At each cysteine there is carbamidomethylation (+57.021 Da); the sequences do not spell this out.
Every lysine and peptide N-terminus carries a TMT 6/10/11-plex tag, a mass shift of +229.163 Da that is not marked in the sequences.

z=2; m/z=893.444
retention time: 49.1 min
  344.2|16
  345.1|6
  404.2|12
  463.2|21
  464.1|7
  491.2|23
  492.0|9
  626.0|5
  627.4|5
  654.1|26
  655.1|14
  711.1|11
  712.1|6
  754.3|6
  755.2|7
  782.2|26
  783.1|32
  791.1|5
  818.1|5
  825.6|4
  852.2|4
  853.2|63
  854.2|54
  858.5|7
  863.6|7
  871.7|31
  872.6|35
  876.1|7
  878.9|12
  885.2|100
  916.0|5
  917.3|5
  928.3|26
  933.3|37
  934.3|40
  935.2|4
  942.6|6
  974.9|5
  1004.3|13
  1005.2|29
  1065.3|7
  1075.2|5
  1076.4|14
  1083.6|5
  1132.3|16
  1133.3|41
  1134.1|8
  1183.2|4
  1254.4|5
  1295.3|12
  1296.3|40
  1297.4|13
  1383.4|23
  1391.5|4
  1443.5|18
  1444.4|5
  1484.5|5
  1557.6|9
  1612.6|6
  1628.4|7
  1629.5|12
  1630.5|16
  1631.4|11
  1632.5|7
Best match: NFYGAAPMTAETQR (0.99)
Modified residues: only the fixed ones
Chemical formula: C75[13C]4H121N20[15N]O24S
Backbone bonds with an ion: 7 of 13
Taxon: Mus musculus
Labelled peaks: 344.2 b1 | 404.2 y3 | 463.2 a2 | 491.2 b2 | 626.0 a3 | 654.1 b3 | 655.1 b3 M+1 | 711.1 b4 | 712.1 b4 M+1 | 754.3 a5 | 782.2 b5 | 853.2 b6 | 885.2 p-NH3²⁺ | 933.3 y8 | 1004.3 y9 | 1132.3 y11 | 1295.3 y12

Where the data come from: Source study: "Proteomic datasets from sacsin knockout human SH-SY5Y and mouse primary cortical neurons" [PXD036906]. The analysed material came from Mus musculus. The enzyme used for digestion was trypsin. The data were collected using CID fragmentation. Fragment masses are of low resolution, good to about 0.5 m/z.